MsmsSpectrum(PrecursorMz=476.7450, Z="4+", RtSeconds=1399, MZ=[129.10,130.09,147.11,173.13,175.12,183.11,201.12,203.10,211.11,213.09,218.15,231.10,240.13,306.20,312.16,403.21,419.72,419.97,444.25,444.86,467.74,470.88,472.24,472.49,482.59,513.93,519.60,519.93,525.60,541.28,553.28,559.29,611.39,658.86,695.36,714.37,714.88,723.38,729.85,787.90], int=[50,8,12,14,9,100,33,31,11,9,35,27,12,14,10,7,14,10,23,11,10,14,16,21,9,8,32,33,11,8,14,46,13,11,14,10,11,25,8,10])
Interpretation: EVTEEEKTKEEKPEAK [99%]
Mods: none; Elemental formula: C80H134N20O33; Calculated monoisotopic mass: 1902.9422 Da; Mass error: +4.6 ppm; Explained intensity: 58%; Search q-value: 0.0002; Taxon: Homo sapiens; Precursor neutral mass: 1902.951 Da; Order taken from the database: E1-V2, E6-K12, P13-E14
What each peak is: 129.10 -> y1-H2O | 559.29 -> y14^3 | 218.15 -> y2 | 201.12 -> a2 | 203.10 -> internal TE-CO | 231.10 -> internal TE | 723.38 -> y12^2 | 444.25 -> y4 | 472.49 -> p-NH3^4 | 472.24 -> p-H2O^4 | 419.72 -> y14^4 | 147.11 -> y1 | 211.11 -> b2-H2O | 658.86 -> y11^2 | 714.88 -> y12-H2O^2 M+1 | 525.60 -> y13^3 | 787.90 -> y13^2 | 312.16 -> b3-H2O | 714.37 -> y12-H2O^2 | 419.97 -> y14^4 M+1 | 213.09 -> internal TE-H2O | 482.59 -> y12^3 | 130.09 -> y1-NH3

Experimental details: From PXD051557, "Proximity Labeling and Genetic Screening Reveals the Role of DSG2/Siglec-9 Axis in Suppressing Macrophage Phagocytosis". Source species: Homo sapiens. Peptides were generated by digestion with trypsin. Acquired on Q Exactive with HCD.